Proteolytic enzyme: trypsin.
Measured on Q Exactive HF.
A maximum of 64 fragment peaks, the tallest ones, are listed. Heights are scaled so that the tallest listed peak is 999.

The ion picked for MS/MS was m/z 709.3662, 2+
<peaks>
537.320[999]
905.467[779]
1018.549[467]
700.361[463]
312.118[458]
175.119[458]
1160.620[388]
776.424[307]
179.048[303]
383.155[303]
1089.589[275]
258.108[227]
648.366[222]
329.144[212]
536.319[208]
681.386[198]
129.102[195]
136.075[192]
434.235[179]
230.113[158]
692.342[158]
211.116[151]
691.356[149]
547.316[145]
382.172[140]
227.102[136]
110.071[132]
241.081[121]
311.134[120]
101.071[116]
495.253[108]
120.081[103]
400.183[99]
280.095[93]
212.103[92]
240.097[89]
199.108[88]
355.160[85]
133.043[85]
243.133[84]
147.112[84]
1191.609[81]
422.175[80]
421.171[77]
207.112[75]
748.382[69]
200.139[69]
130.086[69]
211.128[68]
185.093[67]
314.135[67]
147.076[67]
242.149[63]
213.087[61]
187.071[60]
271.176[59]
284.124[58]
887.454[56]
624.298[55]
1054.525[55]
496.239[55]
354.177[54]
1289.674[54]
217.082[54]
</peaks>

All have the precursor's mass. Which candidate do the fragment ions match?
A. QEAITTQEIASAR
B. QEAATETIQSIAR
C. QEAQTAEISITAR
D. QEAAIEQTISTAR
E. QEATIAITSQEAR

D, namely QEAAIEQTISTAR. b and y ions with a match: 6 for A, 8 for B, 7 for C, 13 for D and 6 for E.

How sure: secure
Matched peaks: a1 (101.071); y1 (175.119); a2 (230.113); b2-H2O (240.097); b2-NH3 (241.081); IE internal (243.133); b2 (258.108); b3-H2O (311.134); b3-NH3 (312.118); b3 (329.144); b4-H2O (382.172); b4-NH3 (383.155); b4 (400.183); y4 (434.235); b5-H2O (495.253); b5-NH3 (496.239); y5 (547.316); b6-H2O (624.298); y6 (648.366); parent-H2O^2+ (700.361); y7 (776.424); y8-H2O (887.454); y8 (905.467); y9 (1018.549); y10 (1089.589); y11 (1160.620); y12 (1289.674)